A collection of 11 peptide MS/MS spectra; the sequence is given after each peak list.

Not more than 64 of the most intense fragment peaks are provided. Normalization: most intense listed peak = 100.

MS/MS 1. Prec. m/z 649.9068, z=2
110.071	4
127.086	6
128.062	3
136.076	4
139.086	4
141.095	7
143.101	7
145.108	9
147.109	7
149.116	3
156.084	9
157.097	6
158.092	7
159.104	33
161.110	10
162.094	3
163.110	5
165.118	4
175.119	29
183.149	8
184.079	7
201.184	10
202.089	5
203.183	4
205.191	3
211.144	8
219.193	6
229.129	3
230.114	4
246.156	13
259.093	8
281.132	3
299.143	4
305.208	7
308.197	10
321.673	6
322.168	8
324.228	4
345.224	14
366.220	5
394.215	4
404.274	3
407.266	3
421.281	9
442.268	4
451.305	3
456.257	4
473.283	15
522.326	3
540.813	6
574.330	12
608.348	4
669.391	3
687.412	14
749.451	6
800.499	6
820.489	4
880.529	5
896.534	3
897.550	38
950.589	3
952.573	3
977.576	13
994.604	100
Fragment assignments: {"175.119": "y1 +R", "246.156": "y2 +A", "345.224": "y3 +V", "473.283": "y4 +Q", "574.330": "y5 +T", "687.412": "y6 +L", "800.499": "y7 +I", "897.550": "y8 +P", "158.092": "y1-NH3", "229.129": "y2-NH3", "456.257": "y4-NH3", "880.529": "y8-NH3", "324.228": "internal PIL", "442.268": "internal LTQV"}
Shortlist:
1. [iTRAQ8plex]-PPILTQVAR (99%)

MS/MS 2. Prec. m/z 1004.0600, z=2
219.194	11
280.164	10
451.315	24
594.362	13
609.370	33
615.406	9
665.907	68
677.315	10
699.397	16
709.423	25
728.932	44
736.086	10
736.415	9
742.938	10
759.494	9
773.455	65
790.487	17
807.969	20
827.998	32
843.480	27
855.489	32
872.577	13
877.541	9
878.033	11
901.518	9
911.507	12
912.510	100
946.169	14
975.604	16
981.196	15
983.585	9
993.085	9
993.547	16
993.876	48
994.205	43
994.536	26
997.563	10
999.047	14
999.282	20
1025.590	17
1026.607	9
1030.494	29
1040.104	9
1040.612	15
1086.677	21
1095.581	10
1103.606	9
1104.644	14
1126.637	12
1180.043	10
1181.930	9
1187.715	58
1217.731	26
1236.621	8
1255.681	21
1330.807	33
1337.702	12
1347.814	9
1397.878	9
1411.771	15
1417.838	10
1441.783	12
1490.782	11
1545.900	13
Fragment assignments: {"677.315": "y8", "975.604": "b6", "1104.644": "b7 +E", "1217.731": "b8 +I", "1330.807": "b9 +I", "1417.838": "b10 +S", "1545.900": "b12 +GA"}
Shortlist:
1. [iTRAQ8plex]-ITTELIEIISGASALDG (90%)

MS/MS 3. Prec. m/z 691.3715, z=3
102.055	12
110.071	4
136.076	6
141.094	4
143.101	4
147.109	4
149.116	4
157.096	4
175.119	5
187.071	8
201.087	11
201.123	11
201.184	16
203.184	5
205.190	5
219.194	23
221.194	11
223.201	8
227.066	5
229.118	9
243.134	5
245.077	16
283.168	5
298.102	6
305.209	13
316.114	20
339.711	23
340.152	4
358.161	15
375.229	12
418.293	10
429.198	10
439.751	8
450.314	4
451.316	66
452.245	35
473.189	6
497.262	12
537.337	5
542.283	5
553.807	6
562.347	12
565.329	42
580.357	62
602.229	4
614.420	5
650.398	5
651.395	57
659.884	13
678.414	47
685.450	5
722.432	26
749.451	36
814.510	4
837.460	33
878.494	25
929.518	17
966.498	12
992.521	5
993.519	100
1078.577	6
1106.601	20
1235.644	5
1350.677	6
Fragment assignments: {"451.316": "y1 +K[iTRAQ8plex]", "580.357": "y2 +E", "651.395": "y3 +A", "722.432": "y4 +A", "837.460": "y5 +D", "966.498": "y6 +E", "452.245": "b1 +[iTRAQ8plex]-M[Oxidation]", "565.329": "b2 +I", "678.414": "b3 +L", "749.451": "b4 +A", "878.494": "b5 +E", "993.519": "b6 +D", "1106.601": "b7 +L", "1235.644": "b8 +E", "1350.677": "b9 +D", "562.347": "y2-H2O", "685.450": "b4-CH4SO", "929.518": "b6-CH4SO", "537.337": "a2", "187.071": "internal DA", "201.087": "internal AE", "201.123": "internal DL-CO", "227.066": "internal ED-H2O", "229.118": "internal DL", "243.134": "internal LE", "245.077": "internal ED", "298.102": "internal AED-H2O", "316.114": "internal AED", "358.161": "internal EDL", "429.198": "internal LAED", "473.189": "internal DLED", "102.055": "immonium E", "305.209": "intact tag"}
Shortlist:
1. [iTRAQ8plex]-M[Oxidation]ILAEDLEDAAEK[iTRAQ8plex] (99%)

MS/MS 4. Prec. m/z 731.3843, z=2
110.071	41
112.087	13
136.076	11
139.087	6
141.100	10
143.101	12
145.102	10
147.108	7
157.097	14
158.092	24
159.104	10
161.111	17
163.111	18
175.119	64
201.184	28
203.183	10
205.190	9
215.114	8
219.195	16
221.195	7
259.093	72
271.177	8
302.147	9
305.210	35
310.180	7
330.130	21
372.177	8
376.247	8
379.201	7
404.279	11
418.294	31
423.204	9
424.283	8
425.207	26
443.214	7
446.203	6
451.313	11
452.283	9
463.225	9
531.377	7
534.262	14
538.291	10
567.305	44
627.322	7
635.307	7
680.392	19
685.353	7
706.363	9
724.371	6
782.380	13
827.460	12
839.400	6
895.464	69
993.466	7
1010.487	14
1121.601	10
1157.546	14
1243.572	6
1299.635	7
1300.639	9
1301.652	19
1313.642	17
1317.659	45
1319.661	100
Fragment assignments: {"175.119": "y1 +R", "463.225": "y5", "534.262": "y6 +A", "635.307": "y7 +T", "782.380": "y8 +F", "895.464": "y9 +I", "1010.487": "y10 +D", "452.283": "b1 +[iTRAQ8plex]-F", "567.305": "b2 +D", "680.392": "b3 +I", "827.460": "b4 +F", "158.092": "y1-NH3", "215.114": "y2-NH3", "302.147": "y3-NH3", "446.203": "y5-NH3", "993.466": "y10-NH3", "424.283": "a1", "112.087": "immonium R-NH3", "305.210": "intact tag"}
Shortlist:
1. [iTRAQ8plex]-FDIFTAGSSGR (99%)

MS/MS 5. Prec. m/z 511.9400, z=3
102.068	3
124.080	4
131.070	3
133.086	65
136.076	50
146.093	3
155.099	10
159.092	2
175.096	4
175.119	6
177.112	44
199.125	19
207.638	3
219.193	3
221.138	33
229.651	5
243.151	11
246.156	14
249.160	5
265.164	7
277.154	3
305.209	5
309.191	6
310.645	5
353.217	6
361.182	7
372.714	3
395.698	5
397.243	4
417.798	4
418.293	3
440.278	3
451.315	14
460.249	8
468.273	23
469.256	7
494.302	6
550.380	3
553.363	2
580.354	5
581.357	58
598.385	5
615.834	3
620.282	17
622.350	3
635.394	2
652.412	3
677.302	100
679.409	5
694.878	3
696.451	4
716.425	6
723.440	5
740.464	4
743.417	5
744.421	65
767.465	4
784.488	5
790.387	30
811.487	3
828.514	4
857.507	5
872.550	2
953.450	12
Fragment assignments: {"175.119": "y1 +R", "246.156": "y2 +A", "361.182": "y3 +D", "460.249": "y4 +V", "620.282": "y5 +C[Carbamidomethyl]", "310.645": "y5++", "677.302": "y6 +G", "790.387": "y7 +I", "395.698": "y7++", "953.450": "y8 +Y", "468.273": "b1 +[iTRAQ8plex]-Y", "581.357": "b2 +L", "744.421": "b3 +Y", "857.507": "b4 +I", "440.278": "a1", "553.363": "a2", "716.425": "a3", "249.160": "internal LY-CO", "277.154": "internal LY", "136.076": "immonium Y"}
Shortlist:
1. [iTRAQ8plex]-YLYIGC[Carbamidomethyl]VDAR (99%)

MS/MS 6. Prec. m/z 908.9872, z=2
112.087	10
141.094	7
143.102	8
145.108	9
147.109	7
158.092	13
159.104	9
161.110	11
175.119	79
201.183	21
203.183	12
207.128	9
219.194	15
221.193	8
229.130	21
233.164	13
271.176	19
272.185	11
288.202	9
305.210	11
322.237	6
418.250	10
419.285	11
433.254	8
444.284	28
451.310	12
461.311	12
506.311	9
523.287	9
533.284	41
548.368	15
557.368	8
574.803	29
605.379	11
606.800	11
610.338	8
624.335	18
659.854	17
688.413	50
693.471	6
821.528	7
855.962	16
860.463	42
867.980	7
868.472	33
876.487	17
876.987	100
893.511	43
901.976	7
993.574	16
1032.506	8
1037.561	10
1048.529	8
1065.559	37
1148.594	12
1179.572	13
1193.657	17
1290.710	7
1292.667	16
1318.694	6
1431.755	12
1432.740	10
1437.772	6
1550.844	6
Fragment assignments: {"175.119": "y1 +R", "288.202": "y2 +L", "506.311": "y4 +AF", "605.379": "y5 +V", "461.311": "b1 +[iTRAQ8plex]-R", "893.511": "b5", "1065.559": "b7 +GD", "533.284": "b7++", "606.800": "b8++ +M[Oxidation]", "158.092": "y1-NH3", "271.176": "y2-NH3", "688.413": "y6-CH4SO", "860.463": "y8-CH4SO", "1032.506": "y10-CH4SO", "1179.572": "y11-CH4SO", "1292.667": "y12-CH4SO", "557.368": "b2-NH3", "876.487": "b5-NH3", "1048.529": "b7-NH3", "1148.594": "b8-CH4SO", "1318.694": "b10-CH4SO", "693.471": "a3", "1037.561": "a7", "876.987": "precursor-CH4SO++", "112.087": "immonium R-NH3", "305.210": "intact tag"}
Shortlist:
1. [iTRAQ8plex]-RLFGDGDM[Oxidation]VAFLR (99%)

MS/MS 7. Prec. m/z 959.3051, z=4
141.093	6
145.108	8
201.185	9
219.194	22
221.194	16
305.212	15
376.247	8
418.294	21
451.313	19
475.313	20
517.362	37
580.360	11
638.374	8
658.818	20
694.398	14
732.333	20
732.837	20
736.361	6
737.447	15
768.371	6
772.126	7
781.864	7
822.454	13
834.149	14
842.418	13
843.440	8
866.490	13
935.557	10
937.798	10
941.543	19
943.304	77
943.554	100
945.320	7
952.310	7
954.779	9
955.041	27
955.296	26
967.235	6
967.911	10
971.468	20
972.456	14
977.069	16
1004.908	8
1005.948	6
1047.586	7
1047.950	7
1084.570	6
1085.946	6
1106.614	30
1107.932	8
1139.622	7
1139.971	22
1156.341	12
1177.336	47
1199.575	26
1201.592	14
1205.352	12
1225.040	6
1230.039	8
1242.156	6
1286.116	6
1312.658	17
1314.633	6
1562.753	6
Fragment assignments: {"451.313": "y1 +K[iTRAQ8plex]", "580.360": "y2 +E", "694.398": "y3 +N", "822.454": "y4 +Q", "935.557": "y5 +I", "977.069": "y11++", "834.149": "y13+++ +K[iTRAQ8plex]D", "1106.614": "y20+++", "1139.622": "y21+++ +V", "418.294": "b1 +[iTRAQ8plex]-L", "517.362": "b2 +V", "941.543": "b11++", "772.126": "b12+++ +K[iTRAQ8plex]", "967.235": "b17+++", "1004.908": "b18+++ +I", "1047.586": "b19+++ +Q", "943.304": "precursor-CH4SO++++", "954.779": "precursor-H2O++++", "955.041": "precursor-NH3++++", "305.212": "intact tag", "943.554": "precursor-CH4SO++++ iso1", "955.296": "precursor-NH3++++ iso1"}
Shortlist:
1. [iTRAQ8plex]-LVPYEIISDK[iTRAQ8plex]DK[iTRAQ8plex]PM[Oxidation]IEVIQNEK[iTRAQ8plex] (90%)

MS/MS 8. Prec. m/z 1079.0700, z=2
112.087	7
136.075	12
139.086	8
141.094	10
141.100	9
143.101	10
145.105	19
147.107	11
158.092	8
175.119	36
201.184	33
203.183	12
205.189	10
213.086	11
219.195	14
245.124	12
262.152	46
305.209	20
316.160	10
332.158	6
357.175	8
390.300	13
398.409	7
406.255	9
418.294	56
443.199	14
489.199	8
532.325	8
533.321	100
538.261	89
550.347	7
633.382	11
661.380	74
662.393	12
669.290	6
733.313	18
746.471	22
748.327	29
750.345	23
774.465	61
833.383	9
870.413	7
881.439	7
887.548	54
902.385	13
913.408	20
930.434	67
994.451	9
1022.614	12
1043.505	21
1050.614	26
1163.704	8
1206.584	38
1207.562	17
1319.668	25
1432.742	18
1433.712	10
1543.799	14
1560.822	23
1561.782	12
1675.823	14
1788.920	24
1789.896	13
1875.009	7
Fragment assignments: {"175.119": "y1 +R", "262.152": "y2 +S", "538.261": "y4 +FE", "750.345": "y6 +PD", "870.413": "y14++", "418.294": "b1 +[iTRAQ8plex]-L", "533.321": "b2 +D", "661.380": "b3 +Q", "774.465": "b4 +L", "887.548": "b5 +I", "1050.614": "b6 +Y", "1163.704": "b7 +I", "158.092": "y1-NH3", "245.124": "y2-NH3", "733.313": "y6-NH3", "833.383": "y7-CH4SO", "930.434": "y8-CH4SO", "489.199": "y8-NH3++", "1206.584": "y10-CH4SO", "1319.668": "y11-CH4SO", "1432.742": "y12-CH4SO", "1675.823": "y14-CH4SO", "390.300": "a1", "633.382": "a3", "746.471": "a4", "1022.614": "a6", "213.086": "internal PD", "357.175": "internal DQL", "112.087": "immonium R-NH3", "136.075": "immonium Y"}
Shortlist:
1. [iTRAQ8plex]-LDQLIYIPM[Oxidation]PDFESR (99%)

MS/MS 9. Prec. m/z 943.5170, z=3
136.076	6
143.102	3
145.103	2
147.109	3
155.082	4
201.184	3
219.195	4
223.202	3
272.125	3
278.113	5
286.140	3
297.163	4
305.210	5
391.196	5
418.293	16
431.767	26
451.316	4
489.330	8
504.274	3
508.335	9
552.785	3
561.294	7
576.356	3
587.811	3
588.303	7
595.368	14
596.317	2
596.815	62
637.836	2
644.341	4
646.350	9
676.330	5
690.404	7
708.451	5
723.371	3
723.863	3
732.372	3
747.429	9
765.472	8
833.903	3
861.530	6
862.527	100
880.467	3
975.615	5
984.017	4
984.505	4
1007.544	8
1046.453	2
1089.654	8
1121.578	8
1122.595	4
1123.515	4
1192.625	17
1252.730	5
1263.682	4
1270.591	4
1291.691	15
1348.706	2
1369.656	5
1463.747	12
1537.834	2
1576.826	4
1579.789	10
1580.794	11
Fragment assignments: {"451.316": "y1 +K[iTRAQ8plex]", "508.335": "y2 +G", "595.368": "y3 +S", "708.451": "y4 +L", "765.472": "y5 +G", "862.527": "y6 +P", "431.767": "y6++", "975.615": "y7 +I", "1089.654": "y8 +N", "1252.730": "y9 +Y", "1537.834": "y12 +GDL", "418.293": "b1 +[iTRAQ8plex]-I", "489.330": "b2 +A", "576.356": "b3 +S", "690.404": "b4 +N", "747.429": "b5 +G", "1007.544": "b7 +PY", "1121.578": "b8 +N", "1192.625": "b9 +A", "1291.691": "b10 +V", "1348.706": "b11 +G", "1463.747": "b12 +D", "1576.826": "b13 +L", "984.017": "y16-H2O++", "984.505": "y16-NH3++", "155.082": "internal GP", "272.125": "internal VGD", "278.113": "internal YN", "286.140": "internal GDL", "391.196": "internal LYN", "136.076": "immonium Y", "305.210": "intact tag"}
Shortlist:
1. [iTRAQ8plex]-IASNGPYNAVGDLYNIPGLSGK[iTRAQ8plex] (99%)

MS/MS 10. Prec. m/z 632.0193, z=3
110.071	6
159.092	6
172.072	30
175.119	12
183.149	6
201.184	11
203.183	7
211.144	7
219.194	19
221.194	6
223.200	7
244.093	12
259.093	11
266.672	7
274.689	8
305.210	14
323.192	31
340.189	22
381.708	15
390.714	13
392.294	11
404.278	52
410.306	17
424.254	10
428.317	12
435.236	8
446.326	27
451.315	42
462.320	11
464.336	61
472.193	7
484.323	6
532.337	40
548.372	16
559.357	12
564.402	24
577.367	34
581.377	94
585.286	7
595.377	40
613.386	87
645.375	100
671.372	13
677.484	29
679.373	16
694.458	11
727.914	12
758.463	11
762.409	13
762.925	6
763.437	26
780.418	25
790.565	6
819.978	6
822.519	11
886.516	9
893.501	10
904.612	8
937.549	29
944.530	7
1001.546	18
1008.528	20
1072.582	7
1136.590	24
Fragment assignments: {"175.119": "y1 +R", "435.236": "y3 +LM[Oxidation]", "645.375": "y5 +PL", "323.192": "y5++", "758.463": "y6 +L", "886.516": "y7 +Q", "1001.546": "y8 +D", "404.278": "b1 +[iTRAQ8plex]-V", "532.337": "b2 +Q", "679.373": "b3 +M[Oxidation]", "780.418": "b4 +T", "893.501": "b5 +L", "1008.528": "b6 +D", "1136.590": "b7 +Q", "484.323": "y4-CH4SO", "581.377": "y5-CH4SO", "694.458": "y6-CH4SO", "822.519": "y7-CH4SO", "937.549": "y8-CH4SO", "762.409": "b4-H2O", "944.530": "b6-CH4SO", "305.210": "intact tag"}
Shortlist:
1. [iTRAQ8plex]-VQM[Oxidation]TLDQLPLLM[Oxidation]R (99%)

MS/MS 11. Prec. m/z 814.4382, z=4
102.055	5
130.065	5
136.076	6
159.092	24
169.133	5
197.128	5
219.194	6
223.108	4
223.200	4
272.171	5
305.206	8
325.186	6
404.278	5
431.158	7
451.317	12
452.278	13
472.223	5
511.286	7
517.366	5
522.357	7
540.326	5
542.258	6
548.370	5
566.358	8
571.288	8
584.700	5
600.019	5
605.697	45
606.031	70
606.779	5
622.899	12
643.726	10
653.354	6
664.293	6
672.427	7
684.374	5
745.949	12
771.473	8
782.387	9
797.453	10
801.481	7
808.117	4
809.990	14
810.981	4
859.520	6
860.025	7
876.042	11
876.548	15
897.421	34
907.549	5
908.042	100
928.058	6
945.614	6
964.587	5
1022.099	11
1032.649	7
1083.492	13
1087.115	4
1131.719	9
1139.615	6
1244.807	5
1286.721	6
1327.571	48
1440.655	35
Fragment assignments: {"272.171": "y2 +PR", "945.614": "y6", "1032.649": "y7 +S", "1131.719": "y8 +V", "566.358": "y8++", "1244.807": "y9 +I", "622.899": "y9++", "672.427": "y10++ +V", "745.949": "y11++ +M[Oxidation]", "809.990": "y12++ +Q", "540.326": "y12+++", "859.520": "y13++ +V", "908.042": "y14++ +P", "605.697": "y14+++", "964.587": "y15++ +L", "1022.099": "y16++ +D", "452.278": "b1 +[iTRAQ8plex]-F", "653.354": "b3 +SN", "782.387": "b4 +E", "897.421": "b5 +D", "1083.492": "b6 +W", "1327.571": "b8 +ED", "1440.655": "b9 +L", "801.481": "y12-NH3++", "876.042": "y14-CH4SO++", "169.133": "internal PV-CO", "197.128": "internal PV", "325.186": "internal PVQ", "431.158": "internal EDW", "472.223": "internal PVQM[Oxidation]", "571.288": "internal PVQM[Oxidation]V", "684.374": "internal PVQM[Oxidation]VI", "102.055": "immonium E", "159.092": "immonium W", "606.031": "y14+++ iso1", "860.025": "y13++ iso1", "876.548": "y14-CH4SO++ iso1"}
Shortlist:
1. [iTRAQ8plex]-FSNEDWEDLPVQM[Oxidation]VIVSAGIK[iTRAQ8plex]PR (99%)

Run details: In terms of species, the sample is from Phaeodactylum tricornutum. Cleaved with trypsin. Measured on LTQ Orbitrap Velos.